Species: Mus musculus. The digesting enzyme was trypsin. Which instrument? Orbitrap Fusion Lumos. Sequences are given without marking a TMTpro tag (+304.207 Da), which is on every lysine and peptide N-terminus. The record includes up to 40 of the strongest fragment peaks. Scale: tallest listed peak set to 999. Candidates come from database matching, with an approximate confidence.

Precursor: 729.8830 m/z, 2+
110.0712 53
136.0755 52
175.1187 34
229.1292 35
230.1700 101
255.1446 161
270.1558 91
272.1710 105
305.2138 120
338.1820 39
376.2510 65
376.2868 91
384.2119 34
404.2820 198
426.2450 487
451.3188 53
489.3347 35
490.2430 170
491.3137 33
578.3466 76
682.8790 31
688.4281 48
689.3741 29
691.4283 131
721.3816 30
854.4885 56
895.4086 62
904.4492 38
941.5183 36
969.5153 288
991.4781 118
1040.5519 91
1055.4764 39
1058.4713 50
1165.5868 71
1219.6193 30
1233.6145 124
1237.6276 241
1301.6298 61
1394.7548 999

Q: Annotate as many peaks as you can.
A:
Y immonium: 136.0755
y1: 175.1187
y2-NH3: 255.1446
y2: 272.1710
intact tag: 305.2138
a1: 376.2868
b1: 404.2820
y4-CH4SO: 426.2450
y4: 490.2430
b2: 491.3137
b3: 578.3466
b4: 691.4283
b5: 854.4885
y8-CH4SO: 904.4492
a6: 941.5183
b6: 969.5153
y9-CH4SO: 991.4781
b7: 1040.5519
y9: 1055.4764

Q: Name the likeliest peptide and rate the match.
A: VSSLYDAM[Oxidation]PR 0.99

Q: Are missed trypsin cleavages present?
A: It has none.

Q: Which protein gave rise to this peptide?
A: Plectin (Plec, Q9QXS1), residues 403 to 412.

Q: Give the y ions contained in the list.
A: y1, y2, y4 and y9.

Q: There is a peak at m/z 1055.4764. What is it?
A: m/z 1055.4764, ion y9, the last 9 residues (SSLYDAMPR), charge 1+.